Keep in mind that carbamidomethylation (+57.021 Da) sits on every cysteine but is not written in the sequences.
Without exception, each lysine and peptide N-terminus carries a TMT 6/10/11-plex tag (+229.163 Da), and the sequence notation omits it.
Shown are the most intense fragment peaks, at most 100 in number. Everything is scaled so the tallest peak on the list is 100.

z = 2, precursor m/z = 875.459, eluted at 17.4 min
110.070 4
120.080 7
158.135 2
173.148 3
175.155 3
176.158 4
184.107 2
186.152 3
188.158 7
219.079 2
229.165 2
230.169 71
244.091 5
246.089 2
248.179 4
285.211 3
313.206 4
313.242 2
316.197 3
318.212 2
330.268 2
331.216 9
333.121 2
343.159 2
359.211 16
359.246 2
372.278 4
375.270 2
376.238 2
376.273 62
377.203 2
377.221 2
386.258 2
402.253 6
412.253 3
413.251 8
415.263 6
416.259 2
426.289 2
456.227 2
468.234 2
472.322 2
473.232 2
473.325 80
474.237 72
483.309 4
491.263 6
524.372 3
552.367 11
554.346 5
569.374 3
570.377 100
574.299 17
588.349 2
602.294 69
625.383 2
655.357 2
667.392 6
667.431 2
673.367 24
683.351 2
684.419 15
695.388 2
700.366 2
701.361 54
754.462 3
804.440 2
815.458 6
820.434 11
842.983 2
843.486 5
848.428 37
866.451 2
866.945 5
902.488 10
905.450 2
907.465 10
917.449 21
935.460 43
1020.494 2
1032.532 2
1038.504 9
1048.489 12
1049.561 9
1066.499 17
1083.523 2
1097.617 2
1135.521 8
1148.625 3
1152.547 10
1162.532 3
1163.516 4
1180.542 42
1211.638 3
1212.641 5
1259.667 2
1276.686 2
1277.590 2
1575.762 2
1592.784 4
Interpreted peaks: 376.27 -> y1+ +K; 473.33 -> y2+ +P; 570.38 -> y3+ +P; 684.42 -> y4+ +N; 815.46 -> y5+ +M; 902.49 -> y6+ +S; 1049.56 -> y7+ +F; 1148.63 -> y8+ +V; 1276.69 -> y9+ +Q; 359.21 -> b1+ +E; 474.24 -> b2+ +D; 602.29 -> b3+ +Q; 701.36 -> b4+ +V; 848.43 -> b5+ +F; 935.46 -> b6+ +S; 1066.50 -> b7+ +M; 1180.54 -> b8+ +N; 1277.59 -> b9+ +P; 359.25 -> y1-NH3+; 552.37 -> y3-H2O+; 667.39 -> y4-NH3+; 1032.53 -> y7-NH3+; 1259.67 -> y9-NH3+; 456.23 -> b2-H2O+; 683.35 -> b4-H2O+; 917.45 -> b6-H2O+; 1048.49 -> b7-H2O+; 1162.53 -> b8-H2O+; 1163.52 -> b8-NH3+; 331.22 -> a1+; 574.30 -> a3+; 673.37 -> a4+; 820.43 -> a5+; 907.47 -> a6+; 1038.50 -> a7+; 1152.55 -> a8+; 866.45 -> precursor-H2O++; 866.95 -> precursor-NH3++; 219.08 -> int(SM); 244.09 -> int(DQ); 246.09 -> int(MN); 333.12 -> int(SMN); 343.16 -> int(DQV); 120.08 -> Imm-F; 230.17 -> intact tag
Assignment: EDQVFSMNPPK
Conf.: 99%
Calculated monoisotopic mass: 1748.9173 Da | Explained intensity: 84% | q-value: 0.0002

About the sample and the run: The proteins had been digested by trypsin. Acquired with HCD fragmentation.